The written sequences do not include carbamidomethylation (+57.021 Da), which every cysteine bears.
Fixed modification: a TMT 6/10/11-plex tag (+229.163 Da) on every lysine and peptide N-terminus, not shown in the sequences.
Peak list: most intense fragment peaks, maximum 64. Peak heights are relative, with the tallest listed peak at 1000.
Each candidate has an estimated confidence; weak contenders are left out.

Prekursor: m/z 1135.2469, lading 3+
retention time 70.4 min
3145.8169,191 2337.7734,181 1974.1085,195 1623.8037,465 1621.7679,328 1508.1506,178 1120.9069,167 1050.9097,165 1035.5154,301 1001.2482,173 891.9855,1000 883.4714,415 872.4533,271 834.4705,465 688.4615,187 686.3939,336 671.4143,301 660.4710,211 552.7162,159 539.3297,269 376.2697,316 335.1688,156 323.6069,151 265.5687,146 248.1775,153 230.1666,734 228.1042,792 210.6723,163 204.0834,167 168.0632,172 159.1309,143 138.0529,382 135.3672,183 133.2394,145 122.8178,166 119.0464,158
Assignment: TKPIWTRNPDDITNEEYGEFYK
Estimated probability: 0.90
Lower-ranked matches: nothing close
Mods: only the fixed ones | Elemental formula: C147[13C]12H238N33[15N]3O46 | Mass error: -15.1 ppm | Residues whose order the peaks leave open: T1-K2, P3-R7, N8-D10, I12-E16, G18-E19
Labelled peaks:
mz,ion
230.1666,intact tag
376.2697,y1+
539.3297,y2+
660.4710,a2+
671.4143,b7++
686.3939,y3+
688.4615,b2+
834.4705,b10++
872.4533,y5+
883.4714,b11-NH3++
891.9855,b11++
1035.5154,y6+
1621.7679,y11+

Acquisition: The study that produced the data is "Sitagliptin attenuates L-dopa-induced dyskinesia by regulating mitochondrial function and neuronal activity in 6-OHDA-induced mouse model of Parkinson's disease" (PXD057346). Source organism: Mus musculus. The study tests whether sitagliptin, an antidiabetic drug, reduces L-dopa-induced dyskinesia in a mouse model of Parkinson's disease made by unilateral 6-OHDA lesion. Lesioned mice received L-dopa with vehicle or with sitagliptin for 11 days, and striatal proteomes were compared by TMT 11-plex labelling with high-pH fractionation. The sample: run type: fraction series; material: striatum; mixed conditions: vehicle + L-dopa and sitagliptin + L-dopa; fraction: fraction 03. Digestion: trypsin. The fragmentation method was HCD, and the measurements were made on Orbitrap Exploris 240.